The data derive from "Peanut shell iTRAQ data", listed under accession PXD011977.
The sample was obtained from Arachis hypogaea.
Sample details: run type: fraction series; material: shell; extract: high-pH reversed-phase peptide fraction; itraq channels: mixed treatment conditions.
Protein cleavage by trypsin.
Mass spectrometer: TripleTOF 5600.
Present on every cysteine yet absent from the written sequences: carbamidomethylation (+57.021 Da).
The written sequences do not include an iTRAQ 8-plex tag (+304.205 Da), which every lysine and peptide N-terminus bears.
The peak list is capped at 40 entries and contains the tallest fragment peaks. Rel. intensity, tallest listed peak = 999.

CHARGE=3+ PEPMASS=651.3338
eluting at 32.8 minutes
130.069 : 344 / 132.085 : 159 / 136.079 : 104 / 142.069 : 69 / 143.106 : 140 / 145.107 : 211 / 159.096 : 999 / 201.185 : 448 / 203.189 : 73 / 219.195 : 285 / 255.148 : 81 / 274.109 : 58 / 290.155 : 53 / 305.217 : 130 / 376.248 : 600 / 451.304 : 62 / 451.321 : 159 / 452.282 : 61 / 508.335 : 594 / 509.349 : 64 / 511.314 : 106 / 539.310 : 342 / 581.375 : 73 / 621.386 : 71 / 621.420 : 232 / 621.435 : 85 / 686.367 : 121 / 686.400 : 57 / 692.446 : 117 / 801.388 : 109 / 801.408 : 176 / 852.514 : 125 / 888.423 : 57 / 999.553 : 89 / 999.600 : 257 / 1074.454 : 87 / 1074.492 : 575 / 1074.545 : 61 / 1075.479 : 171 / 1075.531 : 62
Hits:
1. AYFDSADWALGK [99%]
Molecular formula: C77[13C]14H134N20[15N]2O25; Calculated mass: 1951.0301 Da; Precursor error: -25.9 ppm; Cleavages seen: 10 of 11; Precursor neutral mass: 1950.980 Da
Matched peaks:
130.069 : 344 ? / 132.085 : 159 ? / 136.079 : 104 ? / 142.069 : 69 ? / 143.106 : 140 ? / 145.107 : 211 ? / 159.096 : 999 ? / 201.185 : 448 ? / 203.189 : 73 ? / 219.195 : 285 ? / 255.148 : 81 ? / 274.109 : 58 ? / 290.155 : 53 ? / 305.217 : 130 ? / 376.248 : 600 b1 / 451.304 : 62 ? / 451.321 : 159 y1 / 452.282 : 61 ? / 508.335 : 594 y2 / 509.349 : 64 ? / 511.314 : 106 a2 / 539.310 : 342 b2 / 581.375 : 73 ? / 621.386 : 71 ? / 621.420 : 232 y3 / 621.435 : 85 ? / 686.367 : 121 b3 / 686.400 : 57 ? / 692.446 : 117 y4 / 801.388 : 109 ? / 801.408 : 176 b4 / 852.514 : 125 ? / 888.423 : 57 b5 / 999.553 : 89 ? / 999.600 : 257 ? / 1074.454 : 87 ? / 1074.492 : 575 b7 / 1074.545 : 61 ? / 1075.479 : 171 ? / 1075.531 : 62 ?